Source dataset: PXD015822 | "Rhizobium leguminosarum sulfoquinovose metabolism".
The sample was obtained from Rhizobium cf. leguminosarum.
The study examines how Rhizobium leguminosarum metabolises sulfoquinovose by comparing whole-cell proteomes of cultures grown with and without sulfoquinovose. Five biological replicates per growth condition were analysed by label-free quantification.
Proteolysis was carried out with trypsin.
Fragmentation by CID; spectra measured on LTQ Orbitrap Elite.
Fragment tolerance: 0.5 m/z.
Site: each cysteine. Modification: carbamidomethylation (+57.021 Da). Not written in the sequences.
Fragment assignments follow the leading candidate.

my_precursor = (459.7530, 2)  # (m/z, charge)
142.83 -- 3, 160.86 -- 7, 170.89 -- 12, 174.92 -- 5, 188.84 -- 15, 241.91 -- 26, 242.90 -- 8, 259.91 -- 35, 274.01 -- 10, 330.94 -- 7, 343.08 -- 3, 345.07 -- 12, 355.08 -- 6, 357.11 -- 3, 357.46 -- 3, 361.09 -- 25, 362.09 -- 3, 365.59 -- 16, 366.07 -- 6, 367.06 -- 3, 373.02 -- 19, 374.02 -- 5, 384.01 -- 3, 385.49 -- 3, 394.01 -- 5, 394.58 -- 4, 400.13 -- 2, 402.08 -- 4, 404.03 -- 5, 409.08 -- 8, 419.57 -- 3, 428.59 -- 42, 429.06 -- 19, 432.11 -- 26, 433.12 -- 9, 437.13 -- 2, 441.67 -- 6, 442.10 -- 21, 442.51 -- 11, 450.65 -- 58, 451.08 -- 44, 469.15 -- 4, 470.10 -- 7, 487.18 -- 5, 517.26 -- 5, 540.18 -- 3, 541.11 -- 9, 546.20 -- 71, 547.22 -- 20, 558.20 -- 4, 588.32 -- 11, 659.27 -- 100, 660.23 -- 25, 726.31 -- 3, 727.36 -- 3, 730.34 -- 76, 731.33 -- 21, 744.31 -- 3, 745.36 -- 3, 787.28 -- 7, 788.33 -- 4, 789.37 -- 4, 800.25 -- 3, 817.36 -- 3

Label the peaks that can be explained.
{"y1": 174.92, "y2": 274.01, "y3": 361.09, "y4": 432.11, "y5": 546.20, "y6": 659.27, "y7": 730.34, "y7²⁺": 365.59, "y8": 817.36, "y8²⁺": 409.08, "b2": 188.84, "b3": 259.91, "b4": 373.02, "b5": 487.18, "b6": 558.20, "b8": 744.31, "y3-H2O": 343.08, "y8-NH3": 800.25, "b2-H2O": 170.89, "b3-H2O": 241.91, "b4-H2O": 355.08, "b5-H2O": 469.15, "b5-NH3": 470.10, "b6-H2O": 540.18, "b6-NH3": 541.11, "b8-H2O": 726.31, "a4": 345.07, "precursor-H2O²⁺": 450.65, "y3 iso1": 362.09, "b4 iso1": 374.02, "y4 iso1": 433.12, "y5 iso1": 547.22, "y6 iso1": 660.23, "y7 iso1": 731.33}

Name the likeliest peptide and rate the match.
TSALNASVR
Estimated probability: 99%

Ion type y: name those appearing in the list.
y1, y2, y3, y4, y5, y6, y7 and y8.

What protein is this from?
Histidine phosphotransferase ChpT (GGE66_005690, A0A7W9ZXP3, Rhizobium leguminosarum), residues 56 to 64 (other genes whose proteins hold it: 11).

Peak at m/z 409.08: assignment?
That peak, m/z 409.08, is y8²⁺: the last 8 residues (SALNASVR), charge 2+.

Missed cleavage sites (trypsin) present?
Count: 0.